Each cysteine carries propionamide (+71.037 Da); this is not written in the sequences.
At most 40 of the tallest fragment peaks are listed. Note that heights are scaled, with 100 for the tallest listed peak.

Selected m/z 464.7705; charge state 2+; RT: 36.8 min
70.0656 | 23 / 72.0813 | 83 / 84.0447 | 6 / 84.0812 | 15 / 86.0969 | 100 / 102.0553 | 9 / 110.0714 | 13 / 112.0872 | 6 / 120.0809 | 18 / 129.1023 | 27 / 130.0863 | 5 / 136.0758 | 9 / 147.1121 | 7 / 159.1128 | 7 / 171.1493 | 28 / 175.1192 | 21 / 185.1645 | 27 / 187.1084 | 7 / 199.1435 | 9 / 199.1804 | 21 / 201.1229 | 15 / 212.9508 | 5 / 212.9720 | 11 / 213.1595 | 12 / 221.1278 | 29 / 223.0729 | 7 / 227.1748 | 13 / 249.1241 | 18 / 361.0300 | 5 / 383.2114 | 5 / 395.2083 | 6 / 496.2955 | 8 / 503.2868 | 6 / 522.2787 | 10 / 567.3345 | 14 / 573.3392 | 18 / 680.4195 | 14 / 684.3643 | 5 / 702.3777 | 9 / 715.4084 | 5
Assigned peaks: [(175.1192, "y1"), (383.2114, "y3"), (496.2955, "y4"), (567.3345, "y5"), (680.4195, "y6"), (249.1241, "b2"), (221.1278, "a2"), (86.0969, "immonium L/I"), (110.0714, "immonium H"), (112.0872, "immonium R-NH3"), (120.0809, "immonium F")]
Best candidate: TFLALAHR (prob. 99%)
PTMs: none
Elemental formula: C43H69N13O10
Calculated mass: 927.5290 Da
Mass error: -2.8 ppm
Intensity explained: 37%
Backbone bonds with an ion: 5 of 7
Protein match: Ubiquinone biosynthesis O-methyltransferase, mitochondrial (COQ3, Q3T131)
Organism: Bos taurus

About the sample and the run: Species: Bos taurus. Sample conditions: strain: German Holstein; material: kidney cortex and medulla; medium: total mixed ration, 15% crude protein. The proteins had been digested by trypsin. Acquisition instrument: Q Exactive HF.